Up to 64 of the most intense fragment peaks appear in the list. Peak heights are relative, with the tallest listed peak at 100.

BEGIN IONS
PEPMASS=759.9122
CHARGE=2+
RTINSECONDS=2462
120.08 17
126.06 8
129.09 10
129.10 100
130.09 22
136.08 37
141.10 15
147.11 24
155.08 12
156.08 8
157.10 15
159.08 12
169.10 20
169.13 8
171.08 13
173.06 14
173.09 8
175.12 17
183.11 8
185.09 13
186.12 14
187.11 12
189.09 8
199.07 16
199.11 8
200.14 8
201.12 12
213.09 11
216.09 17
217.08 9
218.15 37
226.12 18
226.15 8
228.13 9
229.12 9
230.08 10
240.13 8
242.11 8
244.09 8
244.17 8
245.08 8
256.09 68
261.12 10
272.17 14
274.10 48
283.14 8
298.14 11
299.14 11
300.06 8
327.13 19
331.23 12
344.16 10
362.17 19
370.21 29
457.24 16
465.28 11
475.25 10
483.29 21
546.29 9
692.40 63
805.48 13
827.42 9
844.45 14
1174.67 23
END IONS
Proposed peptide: GDTAPSGKLPYTIAK - 99%
Formula: C68H111N17O22
Share of listed intensity explained: 57%
Backbone bonds with an ion: 8 of 14
Precursor neutral mass: 1517.810 Da
Cleavage: one end was not made by the enzyme
Stretches of unproven order: G1-D2, P5-K8, P10-T12
Labelled peaks: 129.10 -> y1-H2O, 256.09 -> b3-H2O, 692.40 -> y6, 274.10 -> b3, 218.15 -> y2, 136.08 -> imm Y, 370.21 -> int(PSGK), 147.11 -> y1, 1174.67 -> y11, 130.09 -> y1-NH3, 483.29 -> int(PSGKL), 327.13 -> b4-H2O, 362.17 -> int(PYT), 173.06 -> b2, 805.48 -> y7, 201.12 -> y2-NH3, 331.23 -> y3, 344.16 -> int(PYT-H2O), 475.25 -> int(LPYT), 827.42 -> b9, 546.29 -> int(PYTIA), 200.14 -> y2-H2O, 242.11 -> int(PSG)

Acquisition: Digested with trypsin. Acquired on Q Exactive HF.